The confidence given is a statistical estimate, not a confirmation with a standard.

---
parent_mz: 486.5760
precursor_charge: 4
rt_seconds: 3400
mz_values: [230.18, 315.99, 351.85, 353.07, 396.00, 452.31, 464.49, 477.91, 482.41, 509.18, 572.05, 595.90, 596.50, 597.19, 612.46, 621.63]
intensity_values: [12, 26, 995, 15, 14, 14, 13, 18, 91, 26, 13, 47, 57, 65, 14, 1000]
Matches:
  [+229.1629]-K[+229.1629]DPQLLGK[+229.1629]K[+229.1629] (99%)
Backbone bonds with an ion: 2 of 8
Residues whose order the peaks leave open: K1-D2, P3-Q4, L5-K9
Explained peaks: y5++ (509.18), y7++ (621.63), b2++ (351.85), p-H2O++++ (482.41)

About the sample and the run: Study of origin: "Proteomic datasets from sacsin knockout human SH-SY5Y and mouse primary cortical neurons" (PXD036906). This one is from Mus musculus. The peptides result from digestion with trypsin. The data were collected using CID fragmentation. MS2 resolution: low (0.5 m/z tolerance).